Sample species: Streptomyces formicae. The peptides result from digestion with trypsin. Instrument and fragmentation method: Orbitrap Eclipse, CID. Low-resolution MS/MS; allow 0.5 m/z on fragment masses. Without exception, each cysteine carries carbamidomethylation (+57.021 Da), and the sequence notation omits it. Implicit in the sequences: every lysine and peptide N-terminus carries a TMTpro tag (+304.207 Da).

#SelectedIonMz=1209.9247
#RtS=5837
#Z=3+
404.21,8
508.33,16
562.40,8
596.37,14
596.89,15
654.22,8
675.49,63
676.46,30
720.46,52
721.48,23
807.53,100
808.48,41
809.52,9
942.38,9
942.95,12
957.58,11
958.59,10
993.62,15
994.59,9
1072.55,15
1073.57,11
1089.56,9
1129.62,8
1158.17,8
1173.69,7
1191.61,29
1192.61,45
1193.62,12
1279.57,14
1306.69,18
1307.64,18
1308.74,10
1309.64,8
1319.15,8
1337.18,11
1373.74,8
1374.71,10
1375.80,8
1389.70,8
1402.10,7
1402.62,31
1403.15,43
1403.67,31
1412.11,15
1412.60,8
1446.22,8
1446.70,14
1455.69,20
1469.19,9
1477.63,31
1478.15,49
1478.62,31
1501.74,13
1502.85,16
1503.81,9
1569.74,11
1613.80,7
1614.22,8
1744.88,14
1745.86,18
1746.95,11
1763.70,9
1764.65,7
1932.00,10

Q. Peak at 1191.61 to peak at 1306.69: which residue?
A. The two peaks differ by 115.08; this matches aspartate (D), residue mass 115.03.

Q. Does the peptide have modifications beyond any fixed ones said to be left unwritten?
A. Negative.

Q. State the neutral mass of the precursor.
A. 3626.752 Da, found by subtracting 1.00728 from the m/z and multiplying the difference by 3.

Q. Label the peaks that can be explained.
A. 508.33 y2, 720.46 y4, 807.53 y5, 993.62 y6, 1191.61 y8, 596.37 y8^2, 1306.69 y9, 942.38 y13^2, 1477.63 y24^2, 562.40 b3, 675.49 b4, 957.58 b7, 1072.55 b8, 1129.62 b9, 1373.74 b11, 1501.74 b12, 1744.88 b15, 1173.69 y8-H2O, 1192.61 y18-H2O^2, 1402.10 b23-H2O^2, 404.21 b1 or y5^2, 676.46 b4 iso1, 721.48 y4 iso1, 808.48 y5 iso1, 994.59 y6 iso1, 1073.57 b8 iso1, 1307.64 y9 iso1, 1745.86 b15 iso1

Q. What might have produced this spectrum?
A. VTGLPGQDGPFQDGAWEDFDPTWSPDGK (99%)

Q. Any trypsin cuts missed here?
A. No, none.

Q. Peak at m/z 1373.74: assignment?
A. The peak at m/z 1373.74 is b11: the first 11 residues (VTGLPGQDGPF), charge 1+.

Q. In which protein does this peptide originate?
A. TolB protein (KY5_0227c, A0A291Q171), residues 182 to 209.